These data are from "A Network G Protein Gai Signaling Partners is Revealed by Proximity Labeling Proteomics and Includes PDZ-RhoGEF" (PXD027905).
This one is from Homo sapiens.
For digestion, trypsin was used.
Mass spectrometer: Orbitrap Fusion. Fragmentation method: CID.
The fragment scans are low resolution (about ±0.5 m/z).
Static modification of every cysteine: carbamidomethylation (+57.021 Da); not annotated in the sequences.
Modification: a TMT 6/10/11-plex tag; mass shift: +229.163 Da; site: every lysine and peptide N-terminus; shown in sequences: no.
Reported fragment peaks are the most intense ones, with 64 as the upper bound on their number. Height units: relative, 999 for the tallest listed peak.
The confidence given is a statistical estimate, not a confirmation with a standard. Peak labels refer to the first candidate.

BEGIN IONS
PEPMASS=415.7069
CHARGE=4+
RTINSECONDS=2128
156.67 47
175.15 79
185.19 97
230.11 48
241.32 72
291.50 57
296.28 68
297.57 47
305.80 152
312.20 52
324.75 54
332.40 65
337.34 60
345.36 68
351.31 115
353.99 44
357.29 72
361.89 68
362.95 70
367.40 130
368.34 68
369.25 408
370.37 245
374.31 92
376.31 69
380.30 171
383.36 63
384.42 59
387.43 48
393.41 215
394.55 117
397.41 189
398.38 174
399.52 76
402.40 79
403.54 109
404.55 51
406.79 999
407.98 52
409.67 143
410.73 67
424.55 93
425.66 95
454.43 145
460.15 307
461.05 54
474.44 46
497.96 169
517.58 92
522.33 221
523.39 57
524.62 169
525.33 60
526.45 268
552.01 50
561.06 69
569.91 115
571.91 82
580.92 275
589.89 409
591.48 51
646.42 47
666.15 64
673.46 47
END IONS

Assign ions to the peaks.
ion	m/z
b10²⁺	589.89
y3	369.25
b10-H2O²⁺	580.92
y11²⁺	526.45
b2	522.33
b1	393.41
y10²⁺	497.96
y9²⁺	454.43
y3-H2O or y11³⁺	351.31
y12²⁺	569.91
y3²⁺	185.19
y8²⁺	425.66
y1	175.15
y7²⁺	357.29
b2+i	523.39
y2	312.20

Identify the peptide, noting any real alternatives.
YESGSGHSSGLGHR (prob. 99%)